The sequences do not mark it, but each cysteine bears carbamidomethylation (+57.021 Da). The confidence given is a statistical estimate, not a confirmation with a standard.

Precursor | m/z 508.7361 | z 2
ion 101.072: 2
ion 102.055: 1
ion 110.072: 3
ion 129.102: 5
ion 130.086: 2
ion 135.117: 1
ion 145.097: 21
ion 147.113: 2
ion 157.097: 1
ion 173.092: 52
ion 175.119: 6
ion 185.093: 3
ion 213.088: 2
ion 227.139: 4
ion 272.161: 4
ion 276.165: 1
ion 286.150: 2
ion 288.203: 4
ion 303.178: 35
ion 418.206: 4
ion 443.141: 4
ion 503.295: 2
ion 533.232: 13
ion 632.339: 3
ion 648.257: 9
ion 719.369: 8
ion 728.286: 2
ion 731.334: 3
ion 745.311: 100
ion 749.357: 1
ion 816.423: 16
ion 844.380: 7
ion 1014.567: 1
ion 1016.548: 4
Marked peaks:
mz,ion
175.119,y1+ +R
303.178,y2+ +Q
418.206,y3+ +D
533.232,y4+ +D
648.257,y5+ +D
745.311,y6+ +P
844.380,y7+ +V
173.092,b2+ +TA
272.161,b3+ +V
286.150,y2-NH3+
728.286,y6-NH3+
145.097,a2+
185.093,internal-PD-CO
213.088,internal-PD
443.141,internal-PDDD
101.072,imm Q
Call: TAVPDDDQR
Certainty: confident, 99%
Modified residues: none; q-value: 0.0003; Protein: C3H1-type domain-containing protein (Tb11.46.0009, Q386W1); Measured neutral mass: 1015.458 Da; Residues whose order the peaks leave open: T1-A2

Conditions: The analysed material came from Trypanosoma brucei. The sample: material: cells; time: bloodstream form. Protein cleavage by trypsin. The instrument used was Q Exactive. Where isotope peaks gave a fragment's charge, it was converted to its singly charged m/z.